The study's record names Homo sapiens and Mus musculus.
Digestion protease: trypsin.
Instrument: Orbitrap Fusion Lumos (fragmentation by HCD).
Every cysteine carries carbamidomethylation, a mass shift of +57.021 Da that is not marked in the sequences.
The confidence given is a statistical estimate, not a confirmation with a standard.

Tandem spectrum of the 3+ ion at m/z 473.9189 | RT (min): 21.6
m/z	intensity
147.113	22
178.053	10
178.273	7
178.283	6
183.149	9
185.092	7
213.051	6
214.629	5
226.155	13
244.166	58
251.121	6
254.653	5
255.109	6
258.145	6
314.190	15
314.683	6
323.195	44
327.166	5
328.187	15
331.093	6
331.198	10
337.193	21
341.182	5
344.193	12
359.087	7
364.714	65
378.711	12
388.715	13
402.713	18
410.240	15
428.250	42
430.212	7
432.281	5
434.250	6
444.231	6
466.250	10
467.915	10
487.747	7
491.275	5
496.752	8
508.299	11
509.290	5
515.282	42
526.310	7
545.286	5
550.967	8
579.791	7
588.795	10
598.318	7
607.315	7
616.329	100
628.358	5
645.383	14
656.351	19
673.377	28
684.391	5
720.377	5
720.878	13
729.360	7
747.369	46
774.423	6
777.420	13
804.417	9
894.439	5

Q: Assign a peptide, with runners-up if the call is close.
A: KRGPSFMTSPSPK, probability 99%

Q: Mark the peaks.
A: 147.113 (y(1)) | 185.092 (internal-PS) | 214.629 (y(4)^2+) | 226.155 (y(2)-H2O) | 244.166 (y(2)) | 254.653 (b(5)-H2O^2+) | 258.145 (y(5)^2+) | 328.187 (b(6)-H2O^2+) | 331.198 (y(3)) | 337.193 (b(6)^2+) | 402.713 (b(7)^2+) | 410.240 (y(4)-H2O) | 428.250 (y(4)) | 444.231 (b(8)-H2O^2+) | 467.915 (precursor-H2O^3+) | 487.747 (b(9)-H2O^2+) | 496.752 (b(9)^2+) | 508.299 (b(5)-H2O) | 515.282 (y(5)) | 526.310 (b(5)) | 579.791 (b(11)-H2O^2+) | 588.795 (b(11)^2+) | 598.318 (y(6)-H2O) | 616.329 (y(6)) | 645.383 (a(6)) | 656.351 (b(6)-NH3) | 673.377 (b(6)) | 729.360 (y(7)-H2O) | 747.369 (y(7)) | 804.417 (b(7)) | 894.439 (y(8))